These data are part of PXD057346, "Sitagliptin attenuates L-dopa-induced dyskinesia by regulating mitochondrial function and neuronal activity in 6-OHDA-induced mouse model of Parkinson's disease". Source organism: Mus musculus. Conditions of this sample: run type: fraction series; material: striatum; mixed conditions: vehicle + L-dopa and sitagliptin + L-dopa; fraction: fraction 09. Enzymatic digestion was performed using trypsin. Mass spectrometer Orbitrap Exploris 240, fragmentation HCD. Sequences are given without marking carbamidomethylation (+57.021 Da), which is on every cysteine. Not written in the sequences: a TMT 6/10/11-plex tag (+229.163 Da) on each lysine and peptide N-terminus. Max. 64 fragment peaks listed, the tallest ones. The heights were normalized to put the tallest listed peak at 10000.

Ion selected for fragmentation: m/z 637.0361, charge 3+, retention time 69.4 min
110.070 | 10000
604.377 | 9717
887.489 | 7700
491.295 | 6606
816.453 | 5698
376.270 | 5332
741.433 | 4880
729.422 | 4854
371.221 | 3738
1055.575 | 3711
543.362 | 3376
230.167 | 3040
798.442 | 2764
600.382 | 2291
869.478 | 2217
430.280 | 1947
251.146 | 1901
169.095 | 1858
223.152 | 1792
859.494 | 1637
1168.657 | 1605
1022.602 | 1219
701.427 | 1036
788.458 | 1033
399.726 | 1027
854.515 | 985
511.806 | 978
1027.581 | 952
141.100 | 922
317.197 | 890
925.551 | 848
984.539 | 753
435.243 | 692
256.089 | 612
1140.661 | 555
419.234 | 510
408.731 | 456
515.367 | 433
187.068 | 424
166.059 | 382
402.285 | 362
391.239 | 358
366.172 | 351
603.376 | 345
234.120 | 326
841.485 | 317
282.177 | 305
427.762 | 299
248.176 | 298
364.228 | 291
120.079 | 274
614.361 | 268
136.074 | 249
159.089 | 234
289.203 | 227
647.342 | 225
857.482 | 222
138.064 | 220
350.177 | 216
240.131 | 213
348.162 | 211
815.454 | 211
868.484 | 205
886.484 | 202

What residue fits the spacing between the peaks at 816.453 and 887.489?
Between the peaks lies a gap of 71.036, matching alanine (A), for which the residue mass is 71.037.

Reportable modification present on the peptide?
The answer is yes: deamidation on N13.

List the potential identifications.
SLLGESAPALHLN[Deamidated]K
Est. probability: 0.99
Could also be: none

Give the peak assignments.
ion	m/z
imm H	110.070
AP-CO internal	141.100
AP internal	169.095
GE internal	187.068
LH-CO internal	223.152
tag ion	230.167
APA internal	240.131
LH internal	251.146
PAL internal	282.177
a1	289.203
b1	317.197
LHL internal	364.228
HLN[Deamidated] internal	366.172
y4 2+	371.221
y1	376.270
a2	402.285
PALH internal	419.234
y5 2+	427.762
b2	430.280
y2	491.295
y7 2+	511.806
a3	515.367
b3	543.362
b4	600.382
y3	604.377
PALHLN[Deamidated] internal	647.342
a5	701.427
b5	729.422
y4	741.433
a6	788.458
b6-H2O	798.442
b6	816.453
y5	854.515
a7	859.494
b7-H2O	869.478
b7	887.489
y6	925.551
b8	984.539
y7	1022.602
a9	1027.581
b9	1055.575
a10	1140.661
b10	1168.657

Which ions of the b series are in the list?
b1, b2, b3, b4, b5, b6, b7, b8, b9 and b10.

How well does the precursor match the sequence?
The error is -11.6 ppm relative to the theoretical m/z of 637.0435.